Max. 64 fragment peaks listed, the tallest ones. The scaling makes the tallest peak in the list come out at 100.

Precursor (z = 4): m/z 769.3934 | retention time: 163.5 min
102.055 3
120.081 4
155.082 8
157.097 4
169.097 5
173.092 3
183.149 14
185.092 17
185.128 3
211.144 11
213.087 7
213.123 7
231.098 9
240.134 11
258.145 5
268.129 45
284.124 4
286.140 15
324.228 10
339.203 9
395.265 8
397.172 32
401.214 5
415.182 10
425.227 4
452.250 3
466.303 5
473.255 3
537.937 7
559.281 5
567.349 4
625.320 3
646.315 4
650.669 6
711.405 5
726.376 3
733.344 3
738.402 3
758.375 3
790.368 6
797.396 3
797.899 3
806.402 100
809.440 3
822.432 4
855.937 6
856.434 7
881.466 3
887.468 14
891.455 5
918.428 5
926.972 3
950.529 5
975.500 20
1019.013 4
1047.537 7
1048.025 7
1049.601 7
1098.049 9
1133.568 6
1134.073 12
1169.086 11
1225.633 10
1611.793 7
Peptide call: [Acetyl]-AATEPILAATGSPAAVPPEKLEGAGSSSAPER 0.99
Share of listed intensity explained: 89% | Backbone bonds with an ion: 19 of 31 | From protein: SCAN domain-containing protein 1 (SCAND1, P57086) | Protein's organism: Homo sapiens | Neutral mass: 3073.544 Da
Explained peaks: 806.402 (y16^2+); 268.129 (b3-H2O); 397.172 (b4-H2O); 975.500 (y20^2+); 185.092 (b2); 286.140 (b3); 887.468 (y28^3+); 183.149 (internal-PI-CO); 1134.073 (y24^2+ M+1); 1169.086 (y25^2+); 240.134 (internal-PAA); 211.144 (internal-PI); 415.182 (b4); 1225.633 (y26^2+); 324.228 (internal-PIL); 339.203 (internal-PAAV); 231.098 (internal-TE); 1098.049 (y23^2+); 395.265 (internal-PILA); 155.082 (internal-AT-H2O); 213.087 (internal-TE-H2O); 856.434 (y17^2+ M+1); 537.937 (y16^3+); 1611.793 (y16); 1133.568 (y24^2+); 855.937 (y17^2+); 650.669 (y20^3+); 790.368 (y8); 891.455 (y18^2+); 466.303 (internal-PILAA); 169.097 (internal-PA); 559.281 (y5); 401.214 (y3); 918.428 (y10); 258.145 (a3); 646.315 (y6); 567.349 (internal-PILAAT); 157.097 (a2); 1019.013 (y21^2+); 809.440 (b8); 185.128 (internal-LA); 102.055 (Imm-E); 926.972 (y19^2+); 738.402 (b7); 797.899 (y16-H2O^2+ M+1); 173.092 (internal-AT); 625.320 (b6); 733.344 (y7); 452.250 (internal-PPEK); 797.396 (y16-H2O^2+)

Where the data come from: Origin (species): Homo sapiens. Peptides were generated by digestion with trypsin. The spectra were recorded with HCD fragmentation.